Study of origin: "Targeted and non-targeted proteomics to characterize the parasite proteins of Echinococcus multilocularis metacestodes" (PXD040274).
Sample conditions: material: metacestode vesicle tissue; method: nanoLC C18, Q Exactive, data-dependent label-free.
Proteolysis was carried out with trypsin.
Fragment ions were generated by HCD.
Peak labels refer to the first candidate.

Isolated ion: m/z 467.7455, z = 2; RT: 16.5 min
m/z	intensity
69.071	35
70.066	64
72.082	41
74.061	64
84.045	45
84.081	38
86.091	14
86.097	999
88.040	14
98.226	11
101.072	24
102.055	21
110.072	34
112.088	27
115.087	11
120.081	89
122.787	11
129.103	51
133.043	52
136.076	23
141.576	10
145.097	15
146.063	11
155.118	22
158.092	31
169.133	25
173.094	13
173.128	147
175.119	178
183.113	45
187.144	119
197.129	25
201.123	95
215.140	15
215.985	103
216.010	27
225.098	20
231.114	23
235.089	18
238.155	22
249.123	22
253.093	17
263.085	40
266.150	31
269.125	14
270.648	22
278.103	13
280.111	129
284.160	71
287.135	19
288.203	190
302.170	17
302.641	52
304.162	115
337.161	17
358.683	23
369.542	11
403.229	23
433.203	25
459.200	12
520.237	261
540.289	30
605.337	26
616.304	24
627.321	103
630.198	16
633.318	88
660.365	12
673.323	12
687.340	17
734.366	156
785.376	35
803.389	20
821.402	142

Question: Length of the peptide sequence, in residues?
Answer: The peptide has 8 residues.

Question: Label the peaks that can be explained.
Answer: 175.12 [y1], 304.16 [y2], 433.20 [y3], 520.24 [y4], 633.32 [y5], 734.37 [y6], 821.40 [y7], 201.12 [b2], 302.17 [b3], 158.09 [y1-17], 287.14 [y2-17], 358.68 [y6-18^2], 803.39 [y7-18], 183.11 [b2-18], 284.16 [b3-18], 173.13 [a2], 187.14 [TI-28 internal], 197.13 [TI-18 internal], 215.14 [TI internal], 74.06 [T immonium], 84.05 [E-18 immonium], 86.10 [L/I immonium], 102.06 [E immonium], 112.09 [R-17 immonium]

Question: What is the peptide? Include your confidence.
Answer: ISTISEER (secure)

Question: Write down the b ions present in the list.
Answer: b2 and b3.